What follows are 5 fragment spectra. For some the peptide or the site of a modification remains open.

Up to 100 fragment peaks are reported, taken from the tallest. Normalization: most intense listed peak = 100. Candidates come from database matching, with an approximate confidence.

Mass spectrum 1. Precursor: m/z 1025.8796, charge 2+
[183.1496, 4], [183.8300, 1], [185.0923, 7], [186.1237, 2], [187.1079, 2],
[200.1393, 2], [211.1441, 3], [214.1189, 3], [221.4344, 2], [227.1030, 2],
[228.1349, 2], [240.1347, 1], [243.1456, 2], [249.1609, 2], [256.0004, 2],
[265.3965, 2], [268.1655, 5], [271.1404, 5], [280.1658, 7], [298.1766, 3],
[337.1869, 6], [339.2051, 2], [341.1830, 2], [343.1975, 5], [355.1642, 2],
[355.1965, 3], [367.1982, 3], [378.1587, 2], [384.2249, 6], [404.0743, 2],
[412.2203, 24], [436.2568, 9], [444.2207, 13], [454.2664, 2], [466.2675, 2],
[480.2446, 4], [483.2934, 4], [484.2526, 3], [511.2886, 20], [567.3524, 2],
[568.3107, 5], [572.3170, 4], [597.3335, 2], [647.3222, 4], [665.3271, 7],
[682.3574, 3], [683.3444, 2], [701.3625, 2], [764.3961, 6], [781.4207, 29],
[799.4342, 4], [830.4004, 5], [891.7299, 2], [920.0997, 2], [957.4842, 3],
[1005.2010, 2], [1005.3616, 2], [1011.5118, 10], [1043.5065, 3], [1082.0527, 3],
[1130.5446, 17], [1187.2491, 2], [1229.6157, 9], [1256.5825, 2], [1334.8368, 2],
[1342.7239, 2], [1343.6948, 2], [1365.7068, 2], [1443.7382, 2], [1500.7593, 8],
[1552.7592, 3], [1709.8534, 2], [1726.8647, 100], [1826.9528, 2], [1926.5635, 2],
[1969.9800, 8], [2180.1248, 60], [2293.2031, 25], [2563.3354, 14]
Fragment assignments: no ion series assigned
First choice: none found

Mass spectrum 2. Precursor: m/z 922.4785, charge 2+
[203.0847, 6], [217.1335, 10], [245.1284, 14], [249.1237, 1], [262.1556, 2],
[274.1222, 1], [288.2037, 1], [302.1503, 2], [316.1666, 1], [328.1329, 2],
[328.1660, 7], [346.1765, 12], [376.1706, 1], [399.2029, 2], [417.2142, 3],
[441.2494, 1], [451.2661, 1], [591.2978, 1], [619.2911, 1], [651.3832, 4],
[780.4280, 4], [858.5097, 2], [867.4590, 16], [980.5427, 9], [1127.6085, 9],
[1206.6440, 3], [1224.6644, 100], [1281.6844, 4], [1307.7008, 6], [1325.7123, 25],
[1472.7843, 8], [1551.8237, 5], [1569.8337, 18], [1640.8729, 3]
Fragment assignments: no ion series assigned
First choice: no peptide assigned

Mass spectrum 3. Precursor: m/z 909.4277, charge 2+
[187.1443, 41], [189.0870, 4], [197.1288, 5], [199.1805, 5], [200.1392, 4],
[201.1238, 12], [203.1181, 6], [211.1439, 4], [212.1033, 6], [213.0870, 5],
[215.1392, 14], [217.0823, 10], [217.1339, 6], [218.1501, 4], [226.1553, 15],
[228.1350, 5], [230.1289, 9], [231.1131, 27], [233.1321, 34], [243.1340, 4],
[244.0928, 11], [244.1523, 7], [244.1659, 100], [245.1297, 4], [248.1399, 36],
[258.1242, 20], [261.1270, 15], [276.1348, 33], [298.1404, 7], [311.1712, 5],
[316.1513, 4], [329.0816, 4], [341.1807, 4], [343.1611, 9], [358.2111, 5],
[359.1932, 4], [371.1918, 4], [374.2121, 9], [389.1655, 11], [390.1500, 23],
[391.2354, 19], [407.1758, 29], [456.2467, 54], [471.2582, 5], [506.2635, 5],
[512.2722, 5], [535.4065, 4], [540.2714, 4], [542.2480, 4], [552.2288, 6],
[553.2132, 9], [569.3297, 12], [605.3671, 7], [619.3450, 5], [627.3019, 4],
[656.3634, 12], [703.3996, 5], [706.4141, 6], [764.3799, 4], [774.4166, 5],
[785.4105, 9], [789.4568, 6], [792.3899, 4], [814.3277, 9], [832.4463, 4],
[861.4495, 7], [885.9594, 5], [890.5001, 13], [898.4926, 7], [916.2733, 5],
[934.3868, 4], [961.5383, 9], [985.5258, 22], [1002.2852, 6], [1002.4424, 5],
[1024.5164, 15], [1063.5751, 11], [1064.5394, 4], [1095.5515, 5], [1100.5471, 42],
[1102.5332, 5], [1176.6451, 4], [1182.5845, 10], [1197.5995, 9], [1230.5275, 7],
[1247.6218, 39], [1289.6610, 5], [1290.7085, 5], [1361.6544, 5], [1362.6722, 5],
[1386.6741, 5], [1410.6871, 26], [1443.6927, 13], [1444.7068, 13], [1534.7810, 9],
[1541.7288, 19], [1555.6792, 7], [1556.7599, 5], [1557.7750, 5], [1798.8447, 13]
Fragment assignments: no ion series assigned
First choice: no reliable match

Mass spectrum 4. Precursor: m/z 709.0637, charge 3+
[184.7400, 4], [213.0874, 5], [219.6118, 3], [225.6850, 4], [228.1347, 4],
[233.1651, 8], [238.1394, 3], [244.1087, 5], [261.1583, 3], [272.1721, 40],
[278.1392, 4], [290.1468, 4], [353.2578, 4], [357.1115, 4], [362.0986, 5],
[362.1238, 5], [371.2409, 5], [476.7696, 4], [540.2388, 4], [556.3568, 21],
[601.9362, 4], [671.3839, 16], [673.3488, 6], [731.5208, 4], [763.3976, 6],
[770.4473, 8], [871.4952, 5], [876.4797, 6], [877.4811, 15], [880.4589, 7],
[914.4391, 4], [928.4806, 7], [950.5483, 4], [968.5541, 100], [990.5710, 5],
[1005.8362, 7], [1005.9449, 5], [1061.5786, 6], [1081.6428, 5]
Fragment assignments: no ion series assigned
First choice: unknown

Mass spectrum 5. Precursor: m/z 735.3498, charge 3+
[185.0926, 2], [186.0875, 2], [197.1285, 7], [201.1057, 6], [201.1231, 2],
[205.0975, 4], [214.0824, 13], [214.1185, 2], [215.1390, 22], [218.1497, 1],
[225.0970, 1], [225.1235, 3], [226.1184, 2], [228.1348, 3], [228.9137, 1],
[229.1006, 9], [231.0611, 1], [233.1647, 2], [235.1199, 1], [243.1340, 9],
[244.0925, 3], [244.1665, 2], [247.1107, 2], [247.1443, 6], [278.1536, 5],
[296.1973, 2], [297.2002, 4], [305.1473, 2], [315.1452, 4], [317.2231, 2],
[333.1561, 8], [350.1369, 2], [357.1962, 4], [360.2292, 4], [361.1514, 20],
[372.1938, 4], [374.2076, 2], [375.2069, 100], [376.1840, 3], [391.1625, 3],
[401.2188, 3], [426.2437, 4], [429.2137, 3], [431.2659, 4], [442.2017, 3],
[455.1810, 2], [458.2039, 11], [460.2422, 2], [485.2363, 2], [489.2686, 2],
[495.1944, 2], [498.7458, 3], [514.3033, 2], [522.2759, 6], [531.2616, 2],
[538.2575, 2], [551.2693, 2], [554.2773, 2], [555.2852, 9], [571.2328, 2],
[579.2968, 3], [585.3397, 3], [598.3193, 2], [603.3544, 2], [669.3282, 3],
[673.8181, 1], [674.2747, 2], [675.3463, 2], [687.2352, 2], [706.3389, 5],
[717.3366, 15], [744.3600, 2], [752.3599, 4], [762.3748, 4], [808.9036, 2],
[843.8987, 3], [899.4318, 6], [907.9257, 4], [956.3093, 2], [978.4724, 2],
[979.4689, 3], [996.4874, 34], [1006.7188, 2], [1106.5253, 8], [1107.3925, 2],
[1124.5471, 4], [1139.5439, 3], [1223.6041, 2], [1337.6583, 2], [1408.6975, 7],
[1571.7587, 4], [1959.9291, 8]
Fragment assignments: no ion series assigned
First choice: none found

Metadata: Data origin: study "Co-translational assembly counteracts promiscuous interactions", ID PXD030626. The sample comes from Saccharomyces cerevisiae. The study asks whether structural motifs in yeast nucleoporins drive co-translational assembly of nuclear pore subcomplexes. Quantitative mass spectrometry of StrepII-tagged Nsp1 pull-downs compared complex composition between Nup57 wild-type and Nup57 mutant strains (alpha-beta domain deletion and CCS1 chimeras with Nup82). Proteins were subjected to digestion with trypsin. These spectra were measured on Orbitrap Fusion Lumos. Peaks come from MaxQuant's processed lists, in which most multiply charged fragments are given as 1+.